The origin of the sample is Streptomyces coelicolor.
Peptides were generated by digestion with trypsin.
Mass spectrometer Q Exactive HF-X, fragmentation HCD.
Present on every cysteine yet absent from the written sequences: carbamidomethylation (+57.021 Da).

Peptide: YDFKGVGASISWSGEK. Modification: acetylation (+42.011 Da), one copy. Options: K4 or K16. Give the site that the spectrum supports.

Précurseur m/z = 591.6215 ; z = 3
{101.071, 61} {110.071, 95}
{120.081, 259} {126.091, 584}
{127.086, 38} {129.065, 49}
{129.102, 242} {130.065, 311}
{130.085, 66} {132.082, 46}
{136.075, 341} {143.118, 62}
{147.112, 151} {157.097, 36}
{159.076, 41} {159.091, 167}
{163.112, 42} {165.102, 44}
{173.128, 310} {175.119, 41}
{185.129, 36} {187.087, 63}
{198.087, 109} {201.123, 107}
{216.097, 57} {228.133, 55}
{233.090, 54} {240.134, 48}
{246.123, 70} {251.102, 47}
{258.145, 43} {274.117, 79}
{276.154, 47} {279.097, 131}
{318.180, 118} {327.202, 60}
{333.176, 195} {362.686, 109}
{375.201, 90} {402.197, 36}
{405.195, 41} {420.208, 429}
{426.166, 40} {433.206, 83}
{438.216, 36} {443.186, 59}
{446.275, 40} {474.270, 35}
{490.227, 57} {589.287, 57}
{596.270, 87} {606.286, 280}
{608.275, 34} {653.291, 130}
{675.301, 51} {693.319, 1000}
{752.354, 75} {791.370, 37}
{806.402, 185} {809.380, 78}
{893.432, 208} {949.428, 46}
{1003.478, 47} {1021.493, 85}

The modification sits at K4, so the peptide is YDFK[Acetyl]GVGASISWSGEK. There is a fit between y4+ at 420.208, y5+ at 606.286 and y8+ at 893.432 and K4, and none between y4+ at 420.208, y5+ at 606.286 and y8+ at 893.432 and K16.

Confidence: 99%
Marked peaks: 101.071 -> internal-GA-CO | 120.081 -> imm. F | 126.091 -> imm. K(ac)-NH3 | 129.065 -> internal-GA | 129.102 -> y1-H2O+ | 130.085 -> y1-NH3+ | 136.075 -> imm. Y | 143.118 -> imm. K(ac) | 147.112 -> y1+ | 157.097 -> internal-GV | 159.076 -> internal-AS | 159.091 -> imm. W | 173.128 -> internal-SI-CO | 198.087 -> internal-GAS-H2O | 201.123 -> internal-SI | 216.097 -> internal-GAS | 228.133 -> internal-K[Acetyl]G | 246.123 -> internal-SW-CO | 251.102 -> a2+ | 258.145 -> y2-H2O+ | 274.117 -> internal-SW | 276.154 -> y2+ | 279.097 -> b2+ | 318.180 -> internal-FK[Acetyl] | 327.202 -> internal-K[Acetyl]GV | 333.176 -> y3+ | 375.201 -> internal-FK[Acetyl]G | 402.197 -> y4-H2O+ | 405.195 -> b7++ | 420.208 -> y4+ | 426.166 -> b3+ | 433.206 -> internal-DFK[Acetyl] | 438.216 -> y8-H2O++ | 474.270 -> internal-FK[Acetyl]GV | 490.227 -> internal-DFK[Acetyl]G | 596.270 -> b4+ | 606.286 -> y5+ | 653.291 -> b5+ | 675.301 -> y6-H2O+ | 693.319 -> y6+ | 752.354 -> b6+ | 791.370 -> b7-H2O+ | 806.402 -> y7+ | 809.380 -> b7+ | 893.432 -> y8+ | 1003.478 -> y10-H2O+ | 1021.493 -> y10+